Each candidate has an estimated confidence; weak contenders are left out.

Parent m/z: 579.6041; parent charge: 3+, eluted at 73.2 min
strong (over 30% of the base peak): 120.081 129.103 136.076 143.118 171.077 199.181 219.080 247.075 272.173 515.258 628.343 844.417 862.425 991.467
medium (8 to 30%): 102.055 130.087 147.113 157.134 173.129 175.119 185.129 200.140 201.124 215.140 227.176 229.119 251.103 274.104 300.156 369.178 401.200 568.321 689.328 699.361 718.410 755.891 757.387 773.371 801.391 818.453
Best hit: DMIADSIEYMVNAHK 0.99
Elemental formula: C74H117N19O25S2 | Matched intensity: 40% | Backbone bonds with an ion: 7 of 14 | Residues the ladder does not order: D1-M2, A4-I7, V11-H14
Peaks accounted for: 147.113 = y1 | 568.321 = y5 | 699.361 = y6 | 862.425 = y7 | 991.467 = y8 | 689.328 = y12 2+ | 247.075 = b2 | 129.103 = y1-H2O | 130.087 = y1-NH3 | 219.080 = a2 | 274.104 = int(ADS) | 300.156 = int(IAD) | 102.055 = immonium E | 136.076 = immonium Y

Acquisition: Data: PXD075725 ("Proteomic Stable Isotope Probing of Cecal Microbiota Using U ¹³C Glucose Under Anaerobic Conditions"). Sample conditions: organism: mouse cecal microbiota; treatment: 100% U-13C glucose labelling; medium: deoxygenated M9 medium with 0.3 g/L sodium thioglycolate; setting: anaerobic incubation. Digested with trypsin. Peptides were fragmented with HCD and the spectra were recorded on Orbitrap Fusion Lumos.